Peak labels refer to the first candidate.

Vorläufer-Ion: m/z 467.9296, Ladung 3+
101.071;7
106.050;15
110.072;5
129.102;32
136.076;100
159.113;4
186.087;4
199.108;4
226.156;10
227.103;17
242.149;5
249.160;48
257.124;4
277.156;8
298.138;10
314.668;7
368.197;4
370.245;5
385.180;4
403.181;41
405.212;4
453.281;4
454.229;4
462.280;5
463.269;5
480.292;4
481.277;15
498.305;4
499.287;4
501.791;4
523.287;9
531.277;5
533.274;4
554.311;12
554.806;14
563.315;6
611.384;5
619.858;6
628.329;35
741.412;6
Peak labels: 106.050 is y1, 403.181 is y4, 531.277 is y5, 628.329 is y6, 314.668 is y6^2, 741.412 is y7, 499.287 is y10^2, 563.315 is y11^2, 619.858 is y12^2, 277.156 is b2, 405.212 is b3, 533.274 is b5, 554.311 is y11-H2O^2, 554.806 is y11-NH3^2, 249.160 is a2, 186.087 is int(QG), 199.108 is int(PE-CO), 226.156 is int(PK), 227.103 is int(PE), 242.149 is int(LQ), 257.124 is int(QGA), 298.138 is int(PEA), 370.245 is int(GAKI), 523.287 is int(PKPEA), 101.071 is Imm-Q, 136.076 is Imm-Y
Candidate peptides:
1. YLQGAKIPKPEAS | secure
Chemical formula: C64H104N16O19; Monoisotopic mass: 1400.7664 Da; Matched intensity: 80%; Taxon: Homo sapiens; Neutral mass: 1400.767 Da; Order not fixed by the main ion series: G4-A5, P10-A12

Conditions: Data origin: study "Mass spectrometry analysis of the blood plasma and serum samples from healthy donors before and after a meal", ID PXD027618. The sample was sourced from Homo sapiens. Recorded for this sample: material: blood serum; clinical group: healthy; extract: endogenous peptides (below 10 kDa ultrafiltrate, C18 desalted). The peptides were analyzed without enzymatic digestion. Spectra from Q Exactive HF.